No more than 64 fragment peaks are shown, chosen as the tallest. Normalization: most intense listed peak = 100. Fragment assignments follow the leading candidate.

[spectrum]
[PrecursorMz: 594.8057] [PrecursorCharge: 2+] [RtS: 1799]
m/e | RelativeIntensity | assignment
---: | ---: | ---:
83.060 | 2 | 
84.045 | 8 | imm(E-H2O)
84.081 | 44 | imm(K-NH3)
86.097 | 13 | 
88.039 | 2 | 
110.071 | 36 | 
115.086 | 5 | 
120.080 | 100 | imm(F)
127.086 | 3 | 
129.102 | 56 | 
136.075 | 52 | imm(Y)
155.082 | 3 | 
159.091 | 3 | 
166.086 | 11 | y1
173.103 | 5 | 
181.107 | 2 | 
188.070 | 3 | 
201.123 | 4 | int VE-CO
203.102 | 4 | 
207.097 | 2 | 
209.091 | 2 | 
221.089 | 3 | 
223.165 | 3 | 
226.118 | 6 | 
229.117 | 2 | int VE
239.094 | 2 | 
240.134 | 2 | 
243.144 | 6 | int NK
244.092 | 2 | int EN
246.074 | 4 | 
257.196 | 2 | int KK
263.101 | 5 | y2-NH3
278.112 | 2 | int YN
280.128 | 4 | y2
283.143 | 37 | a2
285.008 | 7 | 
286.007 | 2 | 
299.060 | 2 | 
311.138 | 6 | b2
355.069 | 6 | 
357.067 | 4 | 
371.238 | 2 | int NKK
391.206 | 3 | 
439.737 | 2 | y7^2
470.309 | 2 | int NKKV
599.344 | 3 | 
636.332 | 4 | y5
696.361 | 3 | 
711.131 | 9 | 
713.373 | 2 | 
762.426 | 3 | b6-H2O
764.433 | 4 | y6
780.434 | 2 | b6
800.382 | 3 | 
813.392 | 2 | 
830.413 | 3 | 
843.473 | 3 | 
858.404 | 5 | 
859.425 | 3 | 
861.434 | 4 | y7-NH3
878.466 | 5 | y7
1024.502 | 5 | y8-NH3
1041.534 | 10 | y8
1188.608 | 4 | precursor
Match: FYNKKVENF
P(correct): 99%
Calculated mass: 1187.5975 Da | Explained intensity: 60% | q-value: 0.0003 | Taxon: Homo sapiens | Residues the ladder does not order: K5-V6

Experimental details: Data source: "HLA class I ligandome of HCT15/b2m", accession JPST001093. Sample: Homo sapiens. The peptides were analyzed without enzymatic digestion. Mass spectrometer: Q Exactive.